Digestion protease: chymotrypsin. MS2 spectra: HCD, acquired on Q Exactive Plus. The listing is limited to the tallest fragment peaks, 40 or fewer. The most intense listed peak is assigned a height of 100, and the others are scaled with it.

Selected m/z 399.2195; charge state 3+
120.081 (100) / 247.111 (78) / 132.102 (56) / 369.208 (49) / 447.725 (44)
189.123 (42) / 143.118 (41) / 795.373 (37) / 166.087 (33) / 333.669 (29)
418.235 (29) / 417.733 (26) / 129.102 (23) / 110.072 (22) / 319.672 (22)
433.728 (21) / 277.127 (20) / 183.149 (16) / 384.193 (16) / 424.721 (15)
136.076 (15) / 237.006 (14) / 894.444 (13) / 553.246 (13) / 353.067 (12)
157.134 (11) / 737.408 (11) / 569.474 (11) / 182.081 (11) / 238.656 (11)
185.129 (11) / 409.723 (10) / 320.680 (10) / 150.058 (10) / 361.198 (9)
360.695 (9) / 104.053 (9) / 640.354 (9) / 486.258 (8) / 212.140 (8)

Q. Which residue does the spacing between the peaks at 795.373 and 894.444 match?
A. That is a gap of 99.071, so it matches valine (V) (residue mass 99.068).

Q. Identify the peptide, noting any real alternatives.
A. SRDHGLEVLGL
Certainty: near certain

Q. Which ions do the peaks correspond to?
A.
| m/z | ion |
|---|---|
| 110.07 | imm(H) |
| 132.10 | y1 |
| 189.12 | y2 |
| 277.13 | b5²⁺ |
| 333.67 | b6²⁺ |
| 447.73 | b8²⁺ |
| 553.25 | b5 |
| 795.37 | b7 |
| 894.44 | b8 |

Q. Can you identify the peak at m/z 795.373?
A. The ion b7 accounts for m/z 795.373: the first 7 residues (SRDHGLE), charge 1+.

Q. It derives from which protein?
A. Tudor-interacting repair regulator protein (NUDT16L1, Q9BRJ7), residues 132 to 142.

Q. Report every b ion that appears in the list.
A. b5, b6, b7 and b8.

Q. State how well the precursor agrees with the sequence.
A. The mass error is +0.8 ppm, as the calculated m/z is 399.2192.